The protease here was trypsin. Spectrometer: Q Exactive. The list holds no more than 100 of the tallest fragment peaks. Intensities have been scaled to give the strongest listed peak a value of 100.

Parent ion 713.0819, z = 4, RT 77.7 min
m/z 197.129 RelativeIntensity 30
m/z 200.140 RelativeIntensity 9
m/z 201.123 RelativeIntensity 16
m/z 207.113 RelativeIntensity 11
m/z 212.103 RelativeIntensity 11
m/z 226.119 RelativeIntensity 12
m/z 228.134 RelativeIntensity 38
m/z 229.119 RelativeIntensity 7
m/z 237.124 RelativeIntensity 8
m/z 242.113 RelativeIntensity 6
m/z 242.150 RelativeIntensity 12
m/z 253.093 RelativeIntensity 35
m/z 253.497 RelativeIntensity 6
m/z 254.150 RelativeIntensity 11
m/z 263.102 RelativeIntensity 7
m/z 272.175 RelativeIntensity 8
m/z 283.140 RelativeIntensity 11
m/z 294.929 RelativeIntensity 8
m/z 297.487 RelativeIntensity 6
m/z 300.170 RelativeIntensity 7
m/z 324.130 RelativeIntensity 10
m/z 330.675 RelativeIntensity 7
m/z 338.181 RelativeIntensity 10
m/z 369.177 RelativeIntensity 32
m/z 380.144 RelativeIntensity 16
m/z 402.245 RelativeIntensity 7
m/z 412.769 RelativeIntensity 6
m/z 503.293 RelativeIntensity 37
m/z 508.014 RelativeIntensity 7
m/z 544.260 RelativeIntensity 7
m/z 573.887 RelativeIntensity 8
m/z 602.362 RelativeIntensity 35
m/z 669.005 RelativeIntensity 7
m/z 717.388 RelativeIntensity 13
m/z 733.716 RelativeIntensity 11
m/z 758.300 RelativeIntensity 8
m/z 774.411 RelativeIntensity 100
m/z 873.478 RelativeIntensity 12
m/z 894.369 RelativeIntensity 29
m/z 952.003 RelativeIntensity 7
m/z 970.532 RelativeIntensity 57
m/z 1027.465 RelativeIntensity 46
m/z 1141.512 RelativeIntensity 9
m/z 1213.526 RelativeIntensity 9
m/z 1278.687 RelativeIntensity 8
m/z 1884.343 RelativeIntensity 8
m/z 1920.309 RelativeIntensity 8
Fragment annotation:
402.245 y4
503.293 y5
602.362 y6
717.388 y7
774.411 y8
873.478 y9
970.532 y10
253.093 b2
324.130 b3
1213.526 b10
197.129 int(PV)
201.123 int(VT)
228.134 int(LGG)
229.119 int(EV)
254.150 int(PVG)
369.177 int(DPVG)
380.144 int(TYD)
Proposed peptide: DHATFHEFEVEGTTYDPVGDVTLGGR
Assignment confidence: 90%
Other possibilities: none found
Precursor mass error: +1.6 ppm; Intensity explained: 60%; Bond coverage: 10 of 25; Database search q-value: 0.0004; Order taken from the database: D1-H2, T4-V10, E11-D16, L23-R26